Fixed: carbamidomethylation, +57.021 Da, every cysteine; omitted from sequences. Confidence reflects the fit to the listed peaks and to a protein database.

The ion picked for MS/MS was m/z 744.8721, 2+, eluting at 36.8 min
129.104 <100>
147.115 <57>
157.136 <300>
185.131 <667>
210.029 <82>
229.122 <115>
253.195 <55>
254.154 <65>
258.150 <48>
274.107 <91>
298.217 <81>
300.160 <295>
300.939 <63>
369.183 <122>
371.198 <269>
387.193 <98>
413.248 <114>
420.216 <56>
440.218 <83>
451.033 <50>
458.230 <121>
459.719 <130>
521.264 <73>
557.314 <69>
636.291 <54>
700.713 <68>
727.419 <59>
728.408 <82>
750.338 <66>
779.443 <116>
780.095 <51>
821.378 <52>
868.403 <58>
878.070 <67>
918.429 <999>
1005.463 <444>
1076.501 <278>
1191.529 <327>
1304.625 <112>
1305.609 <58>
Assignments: 147.115: y1, 420.216: y4, 521.264: y5, 636.291: y6, 750.338: y7, 821.378: y8, 918.429: y9, 459.719: y9²⁺, 1005.463: y10, 1076.501: y11, 1191.529: y12, 1304.625: y13, 185.131: b2, 298.217: b3, 413.248: b4, 129.104: y1-H2O, 157.136: a2, 229.122: internal LD, 274.107: internal DAS, 300.160: internal ALD, 371.198: internal ALDA, 387.193: internal LDAS
Peptide matches:
1. IALDASPANDTTGDK (prob. 99%)
Molecular formula: C61H101N17O26 | Error: +12.9 ppm | Precursor neutral mass: 1487.730 Da | Residues the ladder does not order: I1-A2, T12-D14

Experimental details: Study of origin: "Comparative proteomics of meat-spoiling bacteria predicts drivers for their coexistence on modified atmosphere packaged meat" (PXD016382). Conditions of this sample: material: bacterial cells; medium: meat simulation medium; time: exponential growth phase. The digesting enzyme was trypsin. Recorded with HCD fragmentation (instrument: Q Exactive HF-X).